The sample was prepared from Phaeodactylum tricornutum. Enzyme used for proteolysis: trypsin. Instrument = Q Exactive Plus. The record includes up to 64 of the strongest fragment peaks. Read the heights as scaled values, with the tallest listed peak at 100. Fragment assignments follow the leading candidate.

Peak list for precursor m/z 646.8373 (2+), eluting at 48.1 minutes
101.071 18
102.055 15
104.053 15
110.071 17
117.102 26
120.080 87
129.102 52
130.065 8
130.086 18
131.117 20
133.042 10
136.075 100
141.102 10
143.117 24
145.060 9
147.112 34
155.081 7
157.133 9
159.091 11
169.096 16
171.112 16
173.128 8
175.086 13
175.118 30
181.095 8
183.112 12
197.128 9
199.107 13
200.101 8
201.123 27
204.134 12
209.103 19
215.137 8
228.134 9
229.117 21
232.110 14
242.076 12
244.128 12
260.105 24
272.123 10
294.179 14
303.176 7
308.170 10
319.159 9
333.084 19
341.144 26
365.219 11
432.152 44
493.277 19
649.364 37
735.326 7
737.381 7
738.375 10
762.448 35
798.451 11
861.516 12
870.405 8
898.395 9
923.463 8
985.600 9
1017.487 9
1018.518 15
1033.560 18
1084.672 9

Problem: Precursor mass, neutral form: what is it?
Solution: Applying (m/z − 1.00728) × 2 yields 1291.660 Da.

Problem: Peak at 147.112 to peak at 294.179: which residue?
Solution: The residue matching the gap of 147.067 is phenylalanine (F), residue mass 147.068.

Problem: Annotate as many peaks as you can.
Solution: 147.112 -> y(1) | 294.179 -> y(2) | 365.219 -> y(3) | 493.277 -> y(5) | 649.364 -> y(7) | 762.448 -> y(8) | 861.516 -> y(9) | 1033.560 -> y(10) | 260.105 -> b(2) | 432.152 -> b(3) | 129.102 -> y(1)-H2O | 130.086 -> y(1)-NH3 | 232.110 -> a(2) | 200.101 -> internal GAA | 228.134 -> internal VGA | 120.080 -> immonium F | 133.042 -> immonium C(cam)

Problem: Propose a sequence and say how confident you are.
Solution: VC(cam)D(cam)VLGVGAAFK
ID confidence: 90%
Runners-up: nothing close

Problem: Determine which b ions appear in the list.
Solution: b2 and b3.

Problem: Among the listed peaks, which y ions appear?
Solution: y1, y2, y3, y5, y7, y8, y9 and y10.

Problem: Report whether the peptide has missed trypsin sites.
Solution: None were missed.